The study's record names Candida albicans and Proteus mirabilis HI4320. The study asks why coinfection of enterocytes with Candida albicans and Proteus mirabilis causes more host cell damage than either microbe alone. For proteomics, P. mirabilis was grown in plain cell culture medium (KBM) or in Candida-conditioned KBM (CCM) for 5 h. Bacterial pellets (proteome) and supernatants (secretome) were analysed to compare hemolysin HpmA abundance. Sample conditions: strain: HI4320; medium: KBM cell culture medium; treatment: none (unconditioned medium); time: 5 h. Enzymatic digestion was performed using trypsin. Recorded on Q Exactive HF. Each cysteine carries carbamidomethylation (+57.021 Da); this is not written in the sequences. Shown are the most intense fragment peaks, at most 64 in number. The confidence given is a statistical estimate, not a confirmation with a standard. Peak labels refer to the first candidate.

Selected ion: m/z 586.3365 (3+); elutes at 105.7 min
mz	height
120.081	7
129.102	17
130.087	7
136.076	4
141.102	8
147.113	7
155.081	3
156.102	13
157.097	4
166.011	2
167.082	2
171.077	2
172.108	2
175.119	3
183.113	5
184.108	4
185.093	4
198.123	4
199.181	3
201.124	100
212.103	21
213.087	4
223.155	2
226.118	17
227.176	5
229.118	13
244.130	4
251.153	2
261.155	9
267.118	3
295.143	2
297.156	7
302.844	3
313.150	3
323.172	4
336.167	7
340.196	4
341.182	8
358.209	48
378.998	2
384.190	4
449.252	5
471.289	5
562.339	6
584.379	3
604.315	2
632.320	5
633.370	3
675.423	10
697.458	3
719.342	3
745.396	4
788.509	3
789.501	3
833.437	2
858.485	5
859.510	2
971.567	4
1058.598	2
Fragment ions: [(147.113, "y1"), (261.155, "y2"), (358.209, "y3"), (471.289, "y4"), (584.379, "y5"), (697.458, "y6"), (229.118, "b2"), (129.102, "y1-H2O"), (130.087, "y1-NH3"), (244.130, "y2-NH3"), (340.196, "y3-H2O"), (341.182, "y3-NH3"), (201.124, "a2"), (157.097, "int SP-CO"), (167.082, "int SP-H2O"), (184.108, "int PN-CO"), (185.093, "int SP"), (198.123, "int PQ-CO"), (199.181, "int IL-CO"), (212.103, "int PN"), (226.118, "int PQ"), (227.176, "int IL"), (297.156, "int PQA"), (313.150, "int SPQ"), (336.167, "int PTH"), (384.190, "int SPQA"), (449.252, "int PTHI")]
Putative peptide: DISPQAPTHILIIPNK - strong, 90%
Error: -0.4 ppm; Bonds covered: 7 of 15; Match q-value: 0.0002; From protein: Nucleotide-binding protein (PMI0869, B4EVE3); Species: Proteus mirabilis; Order taken from the database: D1-I2, S3-I10